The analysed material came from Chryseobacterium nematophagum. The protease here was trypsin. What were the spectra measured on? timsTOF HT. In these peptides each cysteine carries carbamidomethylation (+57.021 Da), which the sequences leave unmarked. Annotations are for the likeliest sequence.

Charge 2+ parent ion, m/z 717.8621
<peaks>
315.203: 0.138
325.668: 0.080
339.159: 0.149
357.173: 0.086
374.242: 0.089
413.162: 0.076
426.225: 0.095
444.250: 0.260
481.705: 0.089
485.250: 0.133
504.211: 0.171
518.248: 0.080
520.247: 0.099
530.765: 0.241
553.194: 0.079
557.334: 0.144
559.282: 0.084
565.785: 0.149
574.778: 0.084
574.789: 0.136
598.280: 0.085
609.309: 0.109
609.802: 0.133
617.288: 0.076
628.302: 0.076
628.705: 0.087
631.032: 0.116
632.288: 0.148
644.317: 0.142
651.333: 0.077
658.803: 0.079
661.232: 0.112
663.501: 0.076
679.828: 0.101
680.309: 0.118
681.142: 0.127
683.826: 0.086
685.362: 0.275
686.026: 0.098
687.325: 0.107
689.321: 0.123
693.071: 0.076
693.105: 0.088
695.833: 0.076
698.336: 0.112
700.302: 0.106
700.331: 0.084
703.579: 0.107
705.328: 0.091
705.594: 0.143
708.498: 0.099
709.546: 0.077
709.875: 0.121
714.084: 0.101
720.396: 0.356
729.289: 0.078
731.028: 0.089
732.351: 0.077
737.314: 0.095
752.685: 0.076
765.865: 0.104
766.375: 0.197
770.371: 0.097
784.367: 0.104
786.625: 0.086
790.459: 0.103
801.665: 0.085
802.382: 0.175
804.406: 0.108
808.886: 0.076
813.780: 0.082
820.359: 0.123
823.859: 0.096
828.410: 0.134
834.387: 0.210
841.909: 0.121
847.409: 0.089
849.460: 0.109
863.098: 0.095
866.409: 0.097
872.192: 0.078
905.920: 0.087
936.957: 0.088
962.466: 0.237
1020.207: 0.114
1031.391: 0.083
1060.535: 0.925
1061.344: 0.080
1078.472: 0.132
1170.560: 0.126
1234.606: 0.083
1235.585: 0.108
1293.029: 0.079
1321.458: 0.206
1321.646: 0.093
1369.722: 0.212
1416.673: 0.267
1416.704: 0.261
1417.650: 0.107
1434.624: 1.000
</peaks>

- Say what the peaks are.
  315.203,y3
444.250,y4
557.334,y5
720.396,y6
1060.535,y9
530.765,y9++
1234.606,y11
1321.646,y12
565.785,y10-NH3++
357.173,b4-H2O

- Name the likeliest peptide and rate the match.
  ISSSPNEYIEPAK
Certainty: 99%